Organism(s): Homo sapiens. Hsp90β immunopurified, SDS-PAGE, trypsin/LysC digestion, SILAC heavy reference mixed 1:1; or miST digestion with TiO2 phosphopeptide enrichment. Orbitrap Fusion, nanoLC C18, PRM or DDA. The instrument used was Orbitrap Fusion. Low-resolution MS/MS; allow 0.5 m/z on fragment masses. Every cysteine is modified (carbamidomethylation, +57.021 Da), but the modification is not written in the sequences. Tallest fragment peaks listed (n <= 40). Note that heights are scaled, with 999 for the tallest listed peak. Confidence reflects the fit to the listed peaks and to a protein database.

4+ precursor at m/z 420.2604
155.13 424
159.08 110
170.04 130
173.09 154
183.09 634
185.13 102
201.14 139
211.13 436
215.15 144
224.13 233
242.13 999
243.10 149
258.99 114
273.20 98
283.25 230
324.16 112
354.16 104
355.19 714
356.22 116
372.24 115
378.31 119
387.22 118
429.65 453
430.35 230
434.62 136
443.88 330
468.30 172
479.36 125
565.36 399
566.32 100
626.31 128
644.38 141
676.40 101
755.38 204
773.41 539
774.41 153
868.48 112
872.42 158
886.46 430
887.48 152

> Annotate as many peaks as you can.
[(155.13, "y1"), (224.13, "y2-H2O"), (242.13, "y2"), (273.20, "b2"), (283.25, "y5++"), (355.19, "y3"), (356.22, "y3 13C"), (387.22, "b6++"), (443.88, "b7++"), (468.30, "y4"), (565.36, "y5"), (566.32, "y5 13C"), (626.31, "b5-H2O"), (644.38, "b5"), (676.40, "y6-NH3"), (755.38, "b6-H2O"), (773.41, "b6"), (774.41, "b6 13C"), (868.48, "b7-H2O"), (886.46, "b7"), (887.48, "b7 13C")]

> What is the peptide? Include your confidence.
K(+8.01)K(+8.01)ELEEIVQPIISK(+8.01)
Estimated confidence: confident, 99%
Other contenders: none

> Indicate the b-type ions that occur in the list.
b2, b5, b6 and b7.

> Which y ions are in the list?
y1, y2, y3, y4 and y5.